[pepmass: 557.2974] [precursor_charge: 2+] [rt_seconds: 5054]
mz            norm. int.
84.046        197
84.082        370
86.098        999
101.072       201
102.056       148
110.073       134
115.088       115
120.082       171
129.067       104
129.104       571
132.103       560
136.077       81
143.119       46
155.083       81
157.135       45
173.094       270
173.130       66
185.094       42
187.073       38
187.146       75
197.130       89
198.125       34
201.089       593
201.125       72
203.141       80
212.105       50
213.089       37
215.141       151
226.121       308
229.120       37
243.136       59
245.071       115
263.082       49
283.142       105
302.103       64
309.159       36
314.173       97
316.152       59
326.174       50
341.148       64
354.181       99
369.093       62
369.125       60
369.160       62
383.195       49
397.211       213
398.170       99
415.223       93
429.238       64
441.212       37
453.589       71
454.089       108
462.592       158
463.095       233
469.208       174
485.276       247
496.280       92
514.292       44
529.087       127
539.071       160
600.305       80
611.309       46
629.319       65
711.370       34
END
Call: AELTVDPQGAL, 0.99
Modifications: none
Elemental formula: C48H80N12O18
Monoisotopic mass: 1112.5714 Da
Precursor error: +8.0 ppm
Bonds covered: 7 of 10
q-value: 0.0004
Protein: Importin-9 (IPO9, Q96P70)
Taxon: Homo sapiens
Precursor neutral mass: 1112.580 Da
Residues the ladder does not order: A1-E2, P7-G9
Marked peaks: imm L/I 86.098 | b2 201.089 | y1 132.103 | a2 173.094 | y5 485.276 | b4-H2O 397.211 | imm Q 101.072 | imm E-H2O 84.046 | imm E 102.056 | internal PQG 283.142 | internal DPQG 398.170 | internal PQGA 354.181 | b3 314.173 | b4 415.223 | b5-H2O 496.280 | y2 203.141 | y6 600.305 | b6 629.319 | internal DPQ 341.148 | internal LTVD 429.238 | internal TVD 316.152 | b6-H2O 611.309 | b5 514.292

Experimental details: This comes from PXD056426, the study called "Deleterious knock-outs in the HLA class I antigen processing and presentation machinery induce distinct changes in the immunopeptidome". The biological source of the sample is Homo sapiens. Sample conditions: strain: HAP1; material: cultured cells; extract: HLA class I immunopeptides (W6/32 immunoprecipitation). The analysis was done without digesting the sample with a protease. Fragmentation: HCD; instrument: Q Exactive HF.